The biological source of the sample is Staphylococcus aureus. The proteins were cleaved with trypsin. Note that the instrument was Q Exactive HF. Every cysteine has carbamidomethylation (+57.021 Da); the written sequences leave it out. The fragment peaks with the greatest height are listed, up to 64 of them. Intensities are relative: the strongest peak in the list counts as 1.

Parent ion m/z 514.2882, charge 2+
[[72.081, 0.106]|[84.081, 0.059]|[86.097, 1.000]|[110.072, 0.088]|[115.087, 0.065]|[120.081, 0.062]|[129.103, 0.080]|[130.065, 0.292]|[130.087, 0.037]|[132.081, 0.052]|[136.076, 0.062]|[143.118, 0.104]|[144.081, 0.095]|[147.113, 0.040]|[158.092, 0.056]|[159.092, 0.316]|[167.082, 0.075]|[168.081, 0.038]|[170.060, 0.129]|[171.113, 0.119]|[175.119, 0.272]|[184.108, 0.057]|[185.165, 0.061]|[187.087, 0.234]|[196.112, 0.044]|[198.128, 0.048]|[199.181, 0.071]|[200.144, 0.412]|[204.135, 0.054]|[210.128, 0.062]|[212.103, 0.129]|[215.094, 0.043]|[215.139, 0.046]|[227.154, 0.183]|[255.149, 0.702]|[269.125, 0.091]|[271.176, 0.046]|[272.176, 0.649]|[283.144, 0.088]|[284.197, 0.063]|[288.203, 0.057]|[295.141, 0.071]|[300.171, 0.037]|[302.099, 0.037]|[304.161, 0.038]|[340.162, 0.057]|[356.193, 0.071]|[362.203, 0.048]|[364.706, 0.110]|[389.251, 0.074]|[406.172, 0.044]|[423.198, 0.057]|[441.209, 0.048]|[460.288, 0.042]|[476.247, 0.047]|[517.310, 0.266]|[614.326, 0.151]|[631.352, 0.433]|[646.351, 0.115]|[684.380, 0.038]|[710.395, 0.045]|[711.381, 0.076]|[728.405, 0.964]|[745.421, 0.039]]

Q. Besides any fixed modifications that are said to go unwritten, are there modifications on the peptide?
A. Modifications to report: none.

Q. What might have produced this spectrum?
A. {"WLPNGATIR": "99%"}

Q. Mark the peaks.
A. {"86.097": "imm(L/I)", "158.092": "y1-17", "159.092": "imm(W)", "175.119": "y1", "184.108": "int(PN-28)", "212.103": "int(PN)", "215.139": "int(TI)", "269.125": "int(PNG)", "271.176": "y2-17", "272.176": "a2", "288.203": "y2", "300.171": "b2", "340.162": "int(PNGA)", "356.193": "y7-17^2", "364.706": "y7^2", "389.251": "y3", "441.209": "int(PNGAT)", "460.288": "y4", "517.310": "y5", "614.326": "y6-17", "631.352": "y6", "710.395": "y7-18", "711.381": "y7-17", "728.405": "y7"}

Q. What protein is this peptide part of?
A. Threonine--tRNA ligase (thrS, P67584), residues 266 to 274.

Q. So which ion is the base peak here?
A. m/z 86.097 is assigned as imm(L/I), that is, the immonium ion of leucine or isoleucine.

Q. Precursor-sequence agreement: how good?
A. Theory gives m/z 514.2878; the error is then +0.8 ppm.

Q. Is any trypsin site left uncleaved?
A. None were missed.